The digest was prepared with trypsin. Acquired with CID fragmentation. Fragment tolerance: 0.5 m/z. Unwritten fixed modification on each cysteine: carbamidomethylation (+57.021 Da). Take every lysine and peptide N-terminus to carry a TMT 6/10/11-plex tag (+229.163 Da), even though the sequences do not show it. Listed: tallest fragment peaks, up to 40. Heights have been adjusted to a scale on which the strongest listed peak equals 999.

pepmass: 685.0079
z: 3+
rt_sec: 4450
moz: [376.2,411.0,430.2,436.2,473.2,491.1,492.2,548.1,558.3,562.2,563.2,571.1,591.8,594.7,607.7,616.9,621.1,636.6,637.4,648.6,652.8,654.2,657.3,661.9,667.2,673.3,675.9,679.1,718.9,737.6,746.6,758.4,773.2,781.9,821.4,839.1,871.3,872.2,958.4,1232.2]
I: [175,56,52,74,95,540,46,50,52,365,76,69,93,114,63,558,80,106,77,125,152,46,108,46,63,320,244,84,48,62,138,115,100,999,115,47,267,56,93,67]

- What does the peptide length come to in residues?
  A total of 14 residues.

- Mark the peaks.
  781.9 b(12)^2
616.9 b(9)^2
491.1 y(2)
562.2 y(3)
673.3 b(10)-H2O^2 or y(4)-NH3
871.3 b(6)
376.2 y(1)
746.6 b(11)^2
648.6 y(9)^2
821.4 y(5)
758.4 b(5)
773.2 b(12)-H2O^2 or b(12)-NH3^2
473.2 y(2)-H2O
958.4 b(7)
591.8 y(8)^2
679.1 precursor-H2O^3
563.2 y(3) M+1
436.2 b(6)^2
607.7 b(9)-H2O^2
872.2 b(6) M+1
558.3 b(3)
548.1 y(7)^2
492.2 y(2) M+1

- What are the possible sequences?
  - QAEEALSNCMQADK 99%

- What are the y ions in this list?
  y1, y2, y3, y5, y7, y8 and y9.